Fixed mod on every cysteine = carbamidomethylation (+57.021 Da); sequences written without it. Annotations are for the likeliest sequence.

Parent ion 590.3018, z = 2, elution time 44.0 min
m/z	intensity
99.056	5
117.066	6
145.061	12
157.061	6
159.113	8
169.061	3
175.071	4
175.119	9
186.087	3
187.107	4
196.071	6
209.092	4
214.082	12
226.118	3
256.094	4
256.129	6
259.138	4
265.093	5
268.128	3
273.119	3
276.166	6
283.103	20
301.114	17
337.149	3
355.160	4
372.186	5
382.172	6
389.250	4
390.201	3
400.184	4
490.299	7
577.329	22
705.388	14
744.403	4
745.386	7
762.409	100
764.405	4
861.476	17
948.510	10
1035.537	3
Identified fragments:
- y1, 175.119
- y2, 276.166
- y3, 389.250
- y4, 490.299
- y5, 577.329
- y6, 705.388
- y7, 762.409
- y8, 861.476
- y9, 948.510
- y10, 1035.537
- b2, 145.061
- y2-NH3, 259.138
- y7-H2O, 744.403
- y7-NH3, 745.386
- b3-H2O, 214.082
- b4-H2O, 301.114
- b5-H2O, 400.184
- a2, 117.066
- int SS-H2O, 157.061
- int SV-CO, 159.113
- int SS, 175.071
- int GQ, 186.087
- int SV, 187.107
- int GQS, 273.119
- int SVGQ, 372.186
Best hit: GSSSVGQSTLTR (prob. 99%)
Modifications: none | Formula: C46H82N16O20 | Share of listed intensity explained: 78% | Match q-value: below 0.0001 | Residues the ladder does not order: G1-S2

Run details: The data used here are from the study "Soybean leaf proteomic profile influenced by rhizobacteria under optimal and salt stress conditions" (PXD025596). Organism: Glycine max. Conditions of this sample: material: leaf; setting: growth chamber, vermiculite; time: 28 days after planting. Digestion of the proteins employed trypsin. Note that the instrument was Q Exactive HF.